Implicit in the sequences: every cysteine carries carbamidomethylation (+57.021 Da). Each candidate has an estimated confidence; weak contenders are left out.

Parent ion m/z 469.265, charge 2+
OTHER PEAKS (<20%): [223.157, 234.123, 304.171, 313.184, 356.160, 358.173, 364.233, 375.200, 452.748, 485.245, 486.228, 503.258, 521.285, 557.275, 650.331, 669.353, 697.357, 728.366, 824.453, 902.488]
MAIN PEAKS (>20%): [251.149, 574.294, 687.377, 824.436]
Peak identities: 223.16 is a2+; 251.15 is b2+; 358.17 is y3-NH3+; 364.23 is b3+; 375.20 is y3+; 485.25 is y4-H2O+; 486.23 is y4-NH3+; 503.26 is y4+; 574.29 is y5+; 687.38 is y6+; 824.44 is y7+
Leading candidate: LHLAQAER, 99%
Mods: none; Chemical formula: C40H68N14O12; Theoretical neutral mass: 936.5141 Da; Intensity explained: 89%; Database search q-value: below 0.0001

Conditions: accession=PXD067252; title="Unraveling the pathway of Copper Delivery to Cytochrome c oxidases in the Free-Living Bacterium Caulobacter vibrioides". The sample was prepared from Caulobacter vibrioides NA1000. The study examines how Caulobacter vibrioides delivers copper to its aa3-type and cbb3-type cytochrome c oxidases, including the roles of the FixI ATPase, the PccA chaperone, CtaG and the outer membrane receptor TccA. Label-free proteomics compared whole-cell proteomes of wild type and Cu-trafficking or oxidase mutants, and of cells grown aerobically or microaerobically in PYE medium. Sample conditions: strain: NA1000; material: whole cells. The peptides result from digestion with trypsin. The data come from timsTOF Pro.